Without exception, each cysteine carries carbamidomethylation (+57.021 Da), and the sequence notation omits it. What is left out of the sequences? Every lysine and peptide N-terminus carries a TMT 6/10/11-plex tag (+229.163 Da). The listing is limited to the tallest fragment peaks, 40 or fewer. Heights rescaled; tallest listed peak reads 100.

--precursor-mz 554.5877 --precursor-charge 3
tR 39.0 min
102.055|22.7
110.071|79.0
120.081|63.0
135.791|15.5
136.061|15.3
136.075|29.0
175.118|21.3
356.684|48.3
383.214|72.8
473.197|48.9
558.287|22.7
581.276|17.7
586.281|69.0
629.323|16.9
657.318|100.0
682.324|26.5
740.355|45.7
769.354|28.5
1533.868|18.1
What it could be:
  Y[Phospho]LATASTM[Oxidation]DHAR: strong
Elemental formula: C64[13C]4H110N18[15N]O25PS
Intensity explained: 76%
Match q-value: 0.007
Species: Mus musculus
Peak assignments:
102.055|22.7 ?
110.071|79.0 immonium H
120.081|63.0 ?
135.791|15.5 ?
136.061|15.3 ?
136.075|29.0 immonium Y
175.118|21.3 y1
356.684|48.3 ?
383.214|72.8 y3
473.197|48.9 b1
558.287|22.7 a2
581.276|17.7 y5-CH4SO
586.281|69.0 b2
629.323|16.9 a3
657.318|100.0 b3
682.324|26.5 y6-CH4SO
740.355|45.7 b4-H2O
769.354|28.5 y7-CH4SO
1533.868|18.1 ?

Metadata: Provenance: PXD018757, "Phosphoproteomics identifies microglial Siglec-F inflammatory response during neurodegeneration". The sample was obtained from Mus musculus. Experimental condition: method: TMT labelled, phosphopeptide enrichment, LC-MS/MS; extract: phosphotyrosine enrichment. The proteins were cleaved with trypsin. Tandem mass spectra were obtained by HCD.